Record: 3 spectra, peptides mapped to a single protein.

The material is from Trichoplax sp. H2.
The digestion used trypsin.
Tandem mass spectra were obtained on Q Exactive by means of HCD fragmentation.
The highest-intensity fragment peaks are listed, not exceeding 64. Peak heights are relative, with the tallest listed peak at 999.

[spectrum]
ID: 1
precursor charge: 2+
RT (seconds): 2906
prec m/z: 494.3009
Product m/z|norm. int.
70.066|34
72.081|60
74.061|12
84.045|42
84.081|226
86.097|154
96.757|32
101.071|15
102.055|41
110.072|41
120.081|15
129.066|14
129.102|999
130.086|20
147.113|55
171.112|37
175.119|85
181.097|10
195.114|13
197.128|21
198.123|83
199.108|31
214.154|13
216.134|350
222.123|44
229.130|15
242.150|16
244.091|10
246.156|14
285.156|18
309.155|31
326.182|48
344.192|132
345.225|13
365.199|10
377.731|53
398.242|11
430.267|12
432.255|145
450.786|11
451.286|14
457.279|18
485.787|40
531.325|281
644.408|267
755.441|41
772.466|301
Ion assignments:
m/z 72.081: V immonium
m/z 84.045: Q-NH3 immonium
m/z 84.081: K-NH3 immonium
m/z 86.097: L/I immonium
m/z 101.071: Q immonium
m/z 171.112: int(VA)
m/z 175.119: y1+
m/z 198.123: b2-H2O+
m/z 199.108: b2-NH3+
m/z 214.154: int(QI-CO)
m/z 216.134: b2+
m/z 229.130: y2-NH3+
m/z 242.150: int(QI)
m/z 246.156: y2+
m/z 326.182: b3-H2O+
m/z 344.192: b3+
m/z 345.225: y3+
m/z 377.731: y7-H2O++
m/z 398.242: b8-H2O++
m/z 432.255: y4+
m/z 450.786: y8++
m/z 457.279: b4+
m/z 485.787: parent-NH3++
m/z 531.325: y5+
m/z 644.408: y6+
m/z 755.441: y7-NH3+
m/z 772.466: y7+
Best match: SKQIVSVAR [near certain, 99%]

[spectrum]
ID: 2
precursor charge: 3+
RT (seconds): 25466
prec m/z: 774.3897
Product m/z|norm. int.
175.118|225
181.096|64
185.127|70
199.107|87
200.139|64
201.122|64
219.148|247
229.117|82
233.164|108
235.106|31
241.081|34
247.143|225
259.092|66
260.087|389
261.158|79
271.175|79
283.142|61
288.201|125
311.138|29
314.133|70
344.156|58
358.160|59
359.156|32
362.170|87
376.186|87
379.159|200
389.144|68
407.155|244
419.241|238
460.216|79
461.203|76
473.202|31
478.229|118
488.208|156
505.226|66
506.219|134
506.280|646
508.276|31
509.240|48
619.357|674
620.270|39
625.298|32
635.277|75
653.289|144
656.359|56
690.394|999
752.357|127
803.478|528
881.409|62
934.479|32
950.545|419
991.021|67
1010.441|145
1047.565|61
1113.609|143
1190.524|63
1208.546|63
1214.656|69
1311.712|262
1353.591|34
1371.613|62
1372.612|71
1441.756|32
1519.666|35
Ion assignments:
m/z 175.118: y1+
m/z 181.096: int(PT-H2O)
m/z 185.127: int(LA)
m/z 199.107: int(PT)
m/z 201.122: int(LS)
m/z 219.148: int(FV-CO)
m/z 229.117: int(VE)
m/z 233.164: int(FL-CO)
m/z 241.081: int(EE-H2O)
m/z 247.143: int(FV)
m/z 259.092: int(EE)
m/z 260.087: b3+
m/z 261.158: int(FL)
m/z 271.175: y2-NH3+
m/z 283.142: int(YF-CO)
m/z 288.201: y2+
m/z 311.138: int(YF)
m/z 358.160: int(VEE)
m/z 362.170: int(DFV)
m/z 376.186: int(FVE)
m/z 379.159: a4+
m/z 389.144: b4-H2O+
m/z 407.155: b4+
m/z 419.241: y3+
m/z 478.229: a5+
m/z 488.208: b5-H2O+
m/z 505.226: int(FVEE)
m/z 506.219: b5+
m/z 506.280: y4+
m/z 509.240: int(DFVF)
m/z 619.357: y5+
m/z 625.298: a6+
m/z 635.277: b6-H2O+
m/z 653.289: b6+
m/z 656.359: y11++
m/z 690.394: y6+
m/z 752.357: b7+
m/z 803.478: y7+
m/z 881.409: b8+
m/z 950.545: y8+
m/z 1010.441: b9+
m/z 1113.609: y9+
m/z 1190.524: b11-H2O+
m/z 1208.546: b11+
m/z 1214.656: y10+
m/z 1311.712: y11+
m/z 1353.591: b12-H2O+
m/z 1371.613: b12+
m/z 1372.612: b12+ isotope
Best match: SGDFVFVEEPTYFLALSMLR [near certain, 99%]

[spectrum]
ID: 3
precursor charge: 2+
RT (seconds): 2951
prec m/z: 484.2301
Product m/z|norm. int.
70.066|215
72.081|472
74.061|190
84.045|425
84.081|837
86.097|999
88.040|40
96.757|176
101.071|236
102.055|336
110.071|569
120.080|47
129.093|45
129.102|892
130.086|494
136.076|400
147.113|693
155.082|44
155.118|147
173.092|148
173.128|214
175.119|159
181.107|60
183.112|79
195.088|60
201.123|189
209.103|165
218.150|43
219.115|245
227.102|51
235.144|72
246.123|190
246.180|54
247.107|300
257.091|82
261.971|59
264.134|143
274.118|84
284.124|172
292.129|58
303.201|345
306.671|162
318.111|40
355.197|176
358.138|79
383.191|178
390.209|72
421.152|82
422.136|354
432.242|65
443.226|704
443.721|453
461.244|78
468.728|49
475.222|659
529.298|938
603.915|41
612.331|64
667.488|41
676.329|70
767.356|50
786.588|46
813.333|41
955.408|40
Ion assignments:
m/z 70.066: P immonium
m/z 72.081: V immonium
m/z 84.045: E-H2O immonium
m/z 84.081: K-NH3 immonium
m/z 101.071: a1+
m/z 102.055: E immonium
m/z 129.102: y1-H2O+
m/z 130.086: y1-NH3+
m/z 136.076: Y immonium
m/z 147.113: y1+
m/z 246.180: y2+
m/z 264.134: a2+
m/z 274.118: b2-H2O+
m/z 284.124: int(PEG)
m/z 292.129: b2+
m/z 303.201: y3+
m/z 383.191: int(PEGV)
m/z 421.152: b3-H2O+
m/z 422.136: b3-NH3+
m/z 432.242: y4+
m/z 475.222: parent-H2O++
m/z 529.298: y5+
m/z 612.331: y6-CH4SO+
m/z 676.329: y6+
Best match: QYM[Oxidation]PEGVK [near certain, 99%]

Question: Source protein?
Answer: Aminotransferase class I/classII large domain-containing protein (TRIADDRAFT_53439, B3RP84, Trichoplax adhaerens).

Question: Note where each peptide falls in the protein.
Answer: SGDFVFVEEPTYFLALSMLR (105-124), SKQIVSVAR (190-198), QYMPEGVK (327-334).

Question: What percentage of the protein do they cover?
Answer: The coverage comes to 37 of 412 residues, or 9%.